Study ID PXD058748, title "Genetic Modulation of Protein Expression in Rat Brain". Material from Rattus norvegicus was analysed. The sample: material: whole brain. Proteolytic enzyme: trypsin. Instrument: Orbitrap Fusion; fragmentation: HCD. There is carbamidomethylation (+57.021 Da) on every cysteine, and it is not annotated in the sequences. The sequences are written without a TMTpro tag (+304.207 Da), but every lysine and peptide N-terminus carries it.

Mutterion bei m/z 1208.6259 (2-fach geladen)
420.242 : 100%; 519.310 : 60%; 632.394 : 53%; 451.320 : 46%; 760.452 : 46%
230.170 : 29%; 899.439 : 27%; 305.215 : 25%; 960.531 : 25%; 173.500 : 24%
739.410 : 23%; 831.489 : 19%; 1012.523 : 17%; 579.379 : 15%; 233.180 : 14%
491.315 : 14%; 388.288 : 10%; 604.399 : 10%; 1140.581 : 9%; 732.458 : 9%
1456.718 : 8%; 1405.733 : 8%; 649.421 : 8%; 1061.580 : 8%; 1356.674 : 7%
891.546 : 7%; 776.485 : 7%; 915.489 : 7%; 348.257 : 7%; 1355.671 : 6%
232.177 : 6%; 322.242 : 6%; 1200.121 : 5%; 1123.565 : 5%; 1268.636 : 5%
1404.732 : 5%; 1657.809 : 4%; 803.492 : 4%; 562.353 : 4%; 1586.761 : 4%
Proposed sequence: DVLQAETSQQLCCQK (prob. 99%)
Matched intensity: 81%
Bond coverage: 14 of 14
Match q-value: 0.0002
From protein: Sorting nexin (Snx6, F7FPM8)
Protein's organism: Rattus norvegicus
Measured neutral mass: 2415.237 Da
Stretches of unproven order: none
Peaks accounted for: 305.215 = whole tag; 420.242 = b1; 451.320 = y1; 491.315 = a2; 519.310 = b2; 562.353 = y2-NH3; 579.379 = y2; 604.399 = a3; 632.394 = b3; 732.458 = a4; 739.410 = y3; 760.452 = b4; 803.492 = a5; 831.489 = b5; 899.439 = y4; 960.531 = b6; 1012.523 = y5; 1061.580 = b7; 1123.565 = y6-NH3; 1140.581 = y6; 1200.121 = precursor-NH3(2+); 1268.636 = y7; 1355.671 = y8; 1356.674 = y8 13C; 1404.732 = b10; 1405.733 = b10 13C; 1456.718 = y9